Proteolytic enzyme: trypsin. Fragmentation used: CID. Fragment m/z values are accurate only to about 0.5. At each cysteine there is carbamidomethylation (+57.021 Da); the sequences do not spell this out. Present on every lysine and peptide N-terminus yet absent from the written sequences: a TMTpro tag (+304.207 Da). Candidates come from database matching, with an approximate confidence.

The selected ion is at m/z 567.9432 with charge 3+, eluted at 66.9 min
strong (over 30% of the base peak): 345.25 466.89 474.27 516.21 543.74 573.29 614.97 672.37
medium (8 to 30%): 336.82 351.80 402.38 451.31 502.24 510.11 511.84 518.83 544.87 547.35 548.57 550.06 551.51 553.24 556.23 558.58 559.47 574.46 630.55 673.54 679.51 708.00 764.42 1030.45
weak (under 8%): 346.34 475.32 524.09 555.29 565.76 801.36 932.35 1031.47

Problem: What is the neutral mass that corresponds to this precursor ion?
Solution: M = (m/z − 1.00728) × 3 = 1700.808 Da.

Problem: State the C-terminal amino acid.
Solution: That is arginine (R).

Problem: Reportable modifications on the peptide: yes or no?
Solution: Reportable modification: yes; phosphorylation on S3.

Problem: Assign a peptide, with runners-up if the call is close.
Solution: QDS[+79.9663]WEVVEGLR (confidence 99%)

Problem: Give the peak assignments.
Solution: y3 (345.25); y4 (474.27); y5 (573.29); y6 (672.37); y6++ (336.82); y7 (801.36); b4++ (451.31); b5 (1030.45); b7++ (614.97); b8++ (679.51); b9++ (708.00); b10++ (764.42); y5-H2O (555.29); b5-H3PO4 (932.35); b5-H3PO4++ (466.89); b8-H3PO4++ (630.55); b5++ or b6-H3PO4++ (516.21); b6-H2O++ or y5-NH3 (556.23); y4 M+1 (475.32); y5 M+1 (574.46); y6 M+1 (673.54)

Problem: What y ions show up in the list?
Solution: y3, y4, y5, y6 and y7.